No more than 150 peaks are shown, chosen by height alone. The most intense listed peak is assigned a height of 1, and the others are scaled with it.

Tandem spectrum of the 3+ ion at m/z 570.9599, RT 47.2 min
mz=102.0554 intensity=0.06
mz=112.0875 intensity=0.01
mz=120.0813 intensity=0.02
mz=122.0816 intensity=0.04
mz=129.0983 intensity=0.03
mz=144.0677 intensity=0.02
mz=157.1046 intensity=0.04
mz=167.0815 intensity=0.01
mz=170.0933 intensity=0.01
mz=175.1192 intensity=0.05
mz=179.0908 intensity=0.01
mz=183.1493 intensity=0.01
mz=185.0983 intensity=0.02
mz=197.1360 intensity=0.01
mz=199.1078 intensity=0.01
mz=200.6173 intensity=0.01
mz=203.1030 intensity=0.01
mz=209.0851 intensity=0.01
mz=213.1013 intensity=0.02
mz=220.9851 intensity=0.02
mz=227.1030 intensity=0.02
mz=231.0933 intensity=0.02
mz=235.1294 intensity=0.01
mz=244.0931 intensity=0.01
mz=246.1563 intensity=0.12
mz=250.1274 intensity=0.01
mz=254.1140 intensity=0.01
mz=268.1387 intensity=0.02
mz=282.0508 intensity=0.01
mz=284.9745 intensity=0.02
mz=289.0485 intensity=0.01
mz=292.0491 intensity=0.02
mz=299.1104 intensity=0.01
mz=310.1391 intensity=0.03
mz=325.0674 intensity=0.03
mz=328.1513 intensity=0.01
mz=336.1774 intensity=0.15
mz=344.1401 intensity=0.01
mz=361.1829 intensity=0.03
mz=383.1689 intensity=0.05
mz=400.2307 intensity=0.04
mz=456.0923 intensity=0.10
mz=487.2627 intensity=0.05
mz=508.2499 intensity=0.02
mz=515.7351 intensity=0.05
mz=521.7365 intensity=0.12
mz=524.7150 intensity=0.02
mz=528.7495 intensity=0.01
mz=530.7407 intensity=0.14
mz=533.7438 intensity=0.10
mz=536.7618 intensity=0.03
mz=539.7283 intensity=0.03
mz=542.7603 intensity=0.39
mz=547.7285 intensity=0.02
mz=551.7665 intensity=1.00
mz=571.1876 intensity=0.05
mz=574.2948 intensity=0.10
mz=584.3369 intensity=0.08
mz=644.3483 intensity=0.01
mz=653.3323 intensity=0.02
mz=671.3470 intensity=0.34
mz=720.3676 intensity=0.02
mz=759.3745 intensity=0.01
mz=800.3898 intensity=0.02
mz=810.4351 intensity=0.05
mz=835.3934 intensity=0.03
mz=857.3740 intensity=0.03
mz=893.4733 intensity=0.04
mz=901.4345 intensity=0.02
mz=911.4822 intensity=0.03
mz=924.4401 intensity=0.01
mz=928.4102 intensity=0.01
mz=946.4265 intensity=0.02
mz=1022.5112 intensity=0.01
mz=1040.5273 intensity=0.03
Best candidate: KLVNEPETEPSSPQR (confidence 0.99)
Modified residues: none | Calculated mass: 1709.8584 Da | Mass error: -0.3 ppm | Cleavages seen: 8 of 14 | Order taken from the database: K1-E5, P6-E7, P13-Q14
Peak annotations: imm E = 102.06, imm R-NH3 = 112.09, y_1 = 175.12, y_3++ = 200.62, y_4-H2O++ = 235.13, internal-PET-H2O = 310.14, internal-PET = 328.15, y_6++ = 336.18, y_3 = 400.23, y_4 = 487.26, y_5 = 574.29, b_5 = 584.34, y_6-H2O = 653.33, y_6 = 671.35, y_7 = 800.39, b_7 = 810.44, b_8-H2O = 893.47, y_8 = 901.43, b_8 = 911.48, b_9-H2O = 1022.51, b_9 = 1040.53

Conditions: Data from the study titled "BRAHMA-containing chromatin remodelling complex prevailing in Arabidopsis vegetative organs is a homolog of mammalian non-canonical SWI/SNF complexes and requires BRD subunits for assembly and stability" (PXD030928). The sample originates from Arabidopsis thaliana. Sample details: strain: Col-0; extract: GFP-Trap immunoprecipitate, on-bead tryptic digest. Enzyme used for proteolysis: trypsin. These spectra were measured on Orbitrap Exploris 480.